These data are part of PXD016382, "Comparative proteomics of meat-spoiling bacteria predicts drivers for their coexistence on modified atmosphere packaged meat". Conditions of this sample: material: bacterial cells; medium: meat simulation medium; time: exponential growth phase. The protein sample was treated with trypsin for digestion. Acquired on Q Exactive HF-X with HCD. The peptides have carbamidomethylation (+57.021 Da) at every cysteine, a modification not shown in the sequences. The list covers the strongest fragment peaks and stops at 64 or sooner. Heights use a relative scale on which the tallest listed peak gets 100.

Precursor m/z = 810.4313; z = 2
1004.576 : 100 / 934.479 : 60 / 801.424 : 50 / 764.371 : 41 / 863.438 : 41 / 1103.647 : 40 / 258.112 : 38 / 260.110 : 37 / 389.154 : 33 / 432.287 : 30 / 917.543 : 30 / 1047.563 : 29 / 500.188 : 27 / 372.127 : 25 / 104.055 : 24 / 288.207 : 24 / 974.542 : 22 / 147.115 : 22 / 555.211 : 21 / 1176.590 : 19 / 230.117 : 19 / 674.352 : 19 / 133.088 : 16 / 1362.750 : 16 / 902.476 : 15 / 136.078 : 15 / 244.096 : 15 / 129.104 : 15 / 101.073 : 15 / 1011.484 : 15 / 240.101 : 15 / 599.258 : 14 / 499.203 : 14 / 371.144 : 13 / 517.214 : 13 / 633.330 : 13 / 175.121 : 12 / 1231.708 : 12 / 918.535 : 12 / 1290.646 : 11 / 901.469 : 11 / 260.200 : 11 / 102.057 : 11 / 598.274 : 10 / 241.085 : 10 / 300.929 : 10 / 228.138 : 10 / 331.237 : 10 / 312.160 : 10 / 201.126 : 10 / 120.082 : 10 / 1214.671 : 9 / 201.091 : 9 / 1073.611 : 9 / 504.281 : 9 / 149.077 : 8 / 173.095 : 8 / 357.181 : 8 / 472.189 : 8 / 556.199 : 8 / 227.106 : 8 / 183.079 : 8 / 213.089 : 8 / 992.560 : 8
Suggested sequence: QEMQVSGSDLITALK, 99%
Modified residues: none | Precursor error: +15.1 ppm | Bond coverage: 9 of 14 | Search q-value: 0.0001 | Precursor neutral mass: 1618.848 Da | Residues the ladder does not order: Q1-E2, G7-I11
Ions assigned: a1 at 101.073, immonium E at 102.057, immonium M at 104.055, y1-H2O at 129.104, y1 at 147.115, internal TA at 173.095, internal QV at 228.138, a2 at 230.117, b2-H2O at 240.101, b2-NH3 at 241.085, b2 at 258.112, internal MQ at 260.110, y2 at 260.200, y3 at 331.237, b3-H2O at 371.144, b3-NH3 at 372.127, b3 at 389.154, y4 at 432.287, b4-H2O at 499.203, b4-NH3 at 500.188, b4 at 517.214, b5-H2O at 598.274, b5-NH3 at 599.258, precursor-H2O++ at 801.424, y9 at 917.543, y10 at 1004.576, y11 at 1103.647, y12-NH3 at 1214.671, y12 at 1231.708, y13 at 1362.750